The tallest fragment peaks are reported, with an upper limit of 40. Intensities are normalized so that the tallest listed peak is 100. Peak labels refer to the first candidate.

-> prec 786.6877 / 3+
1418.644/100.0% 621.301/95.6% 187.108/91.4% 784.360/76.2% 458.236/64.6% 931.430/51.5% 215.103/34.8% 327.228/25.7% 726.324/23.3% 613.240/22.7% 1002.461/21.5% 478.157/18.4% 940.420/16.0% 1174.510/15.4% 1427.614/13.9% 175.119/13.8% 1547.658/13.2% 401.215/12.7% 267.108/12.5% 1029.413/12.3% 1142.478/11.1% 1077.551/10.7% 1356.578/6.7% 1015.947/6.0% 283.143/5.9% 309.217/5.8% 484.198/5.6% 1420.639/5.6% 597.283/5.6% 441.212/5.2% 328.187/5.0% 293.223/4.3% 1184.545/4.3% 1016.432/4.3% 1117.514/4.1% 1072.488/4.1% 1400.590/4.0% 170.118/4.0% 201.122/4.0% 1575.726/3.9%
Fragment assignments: y1 (175.119) | y3 (401.215) | y4 (458.236) | y5 (621.301) | y6 (784.360) | y7 (931.430) | y8 (1002.461) | y9 (1117.514) | y10 (1174.510) | y12 (1418.644) | y13 (1547.658) | y17++ (1015.947) | y18++ (1072.488) | b2 (215.103) | b3 (328.187) | b8 (940.420) | b10 (1184.545) | b12 (1356.578) | b13 (1427.614) | y4-NH3 (441.212) | a2 (187.108) | int(LS) (201.122) | int(HE) (267.108) | int(SC(cam)VH) (484.198)
Best candidate: DVLSC(cam)VHEPFGDAFYYGPER [near certain]
Calculated mass: 2357.0423 Da
Precursor error: -0.4 ppm
Matched intensity: 80%
Measured neutral mass: 2357.041 Da

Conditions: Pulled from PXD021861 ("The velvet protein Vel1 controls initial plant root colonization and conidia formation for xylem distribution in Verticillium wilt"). Species: Verticillium dahliae JR2. The digesting enzyme was trypsin. The peptides were measured on Q Exactive HF. Fragment peaks have been charge-reduced to 1+ wherever their charge could be determined.